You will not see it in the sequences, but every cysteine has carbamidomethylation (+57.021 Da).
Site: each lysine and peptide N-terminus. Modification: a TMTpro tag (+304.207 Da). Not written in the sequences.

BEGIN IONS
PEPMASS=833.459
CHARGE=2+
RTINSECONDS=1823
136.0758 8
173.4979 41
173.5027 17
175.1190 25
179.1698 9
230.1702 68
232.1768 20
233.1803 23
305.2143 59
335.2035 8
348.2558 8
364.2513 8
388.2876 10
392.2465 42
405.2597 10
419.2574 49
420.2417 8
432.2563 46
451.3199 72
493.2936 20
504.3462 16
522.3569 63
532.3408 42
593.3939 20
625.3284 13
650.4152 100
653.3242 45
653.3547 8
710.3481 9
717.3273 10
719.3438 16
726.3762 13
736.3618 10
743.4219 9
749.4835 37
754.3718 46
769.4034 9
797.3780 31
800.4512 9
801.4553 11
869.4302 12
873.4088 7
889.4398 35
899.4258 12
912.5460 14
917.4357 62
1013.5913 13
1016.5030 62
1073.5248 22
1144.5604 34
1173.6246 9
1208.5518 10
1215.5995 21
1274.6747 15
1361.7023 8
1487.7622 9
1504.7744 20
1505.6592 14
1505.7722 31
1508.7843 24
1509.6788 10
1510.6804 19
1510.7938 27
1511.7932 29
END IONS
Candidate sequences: {"STCTYVGAAK": "secure, 99%"}
Mods: only the fixed ones | Formula: C60[13C]14H122N14[15N]4O22S | Calculated mass: 1664.9053 Da | Backbone bonds with an ion: 9 of 9 | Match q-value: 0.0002 | Order taken from the database: none
Matched peaks:
immonium Y 136.0758
cleaved tag 305.2143
a1 364.2513
b1 392.2465
y1 451.3199
b2 493.2936
y2-H2O 504.3462
y2 522.3569
y3 593.3939
a3 625.3284
y4 650.4152
b3 653.3242
a4 726.3762
b4-H2O 736.3618
y5 749.4835
b4 754.3718
a5 889.4398
b5-H2O 899.4258
y6 912.5460
b5 917.4357
y7 1013.5913
b6 1016.5030
b7 1073.5248
b8 1144.5604
y8 1173.6246
b9 1215.5995
y9 1274.6747

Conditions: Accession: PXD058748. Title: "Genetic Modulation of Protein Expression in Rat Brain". Species sampled: Rattus norvegicus. Recorded for this sample: material: whole brain. Enzyme used for proteolysis: trypsin. Fragmentation was carried out by HCD, with Orbitrap Fusion as the instrument.